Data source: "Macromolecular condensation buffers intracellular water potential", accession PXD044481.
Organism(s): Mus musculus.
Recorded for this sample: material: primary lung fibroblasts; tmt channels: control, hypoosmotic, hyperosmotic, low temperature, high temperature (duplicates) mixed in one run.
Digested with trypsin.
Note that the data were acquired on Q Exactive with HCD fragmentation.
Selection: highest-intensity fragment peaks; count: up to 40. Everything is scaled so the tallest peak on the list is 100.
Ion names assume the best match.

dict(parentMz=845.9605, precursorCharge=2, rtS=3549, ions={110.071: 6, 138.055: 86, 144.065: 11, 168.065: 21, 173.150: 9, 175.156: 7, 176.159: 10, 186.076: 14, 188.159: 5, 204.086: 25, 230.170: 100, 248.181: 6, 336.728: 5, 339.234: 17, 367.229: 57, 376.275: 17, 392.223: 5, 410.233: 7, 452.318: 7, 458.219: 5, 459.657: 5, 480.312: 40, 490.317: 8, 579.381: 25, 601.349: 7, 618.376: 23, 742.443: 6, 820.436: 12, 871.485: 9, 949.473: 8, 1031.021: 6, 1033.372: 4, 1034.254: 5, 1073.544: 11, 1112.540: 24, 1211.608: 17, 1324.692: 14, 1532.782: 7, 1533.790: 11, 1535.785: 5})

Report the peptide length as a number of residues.
Peptide length = 10 residues.

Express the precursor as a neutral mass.
1689.906 Da; that is (m/z − 1.00728) times 2.

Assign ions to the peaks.
376.275	y(1) +K[+229.1629]
490.317	y(2) +N
618.376	y(3) +Q
820.436	y(5) +SD
949.473	y(6) +E
1112.540	y(7) +Y
1211.608	y(8) +V
1324.692	y(9) +L
367.229	b(1) +[+229.1629]-H
480.312	b(2) +L
579.381	b(3) +V
742.443	b(4) +Y
871.485	b(5) +E
1073.544	b(7) +SD
601.349	y(3)-NH3
339.234	a(1)
452.318	a(2)
110.071	immonium H
230.170	intact tag

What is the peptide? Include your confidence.
#1 [+229.1629]-HLVYESDQNK[+229.1629] - 0.99

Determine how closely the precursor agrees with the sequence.
Error in ppm: -1.6 (calculated m/z 845.9619).

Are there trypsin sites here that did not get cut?
Zero missed sites.

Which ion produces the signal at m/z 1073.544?
You are looking at b(7) at m/z 1073.544, which corresponds to the first 7 residues (HLVYESD), charge 1+.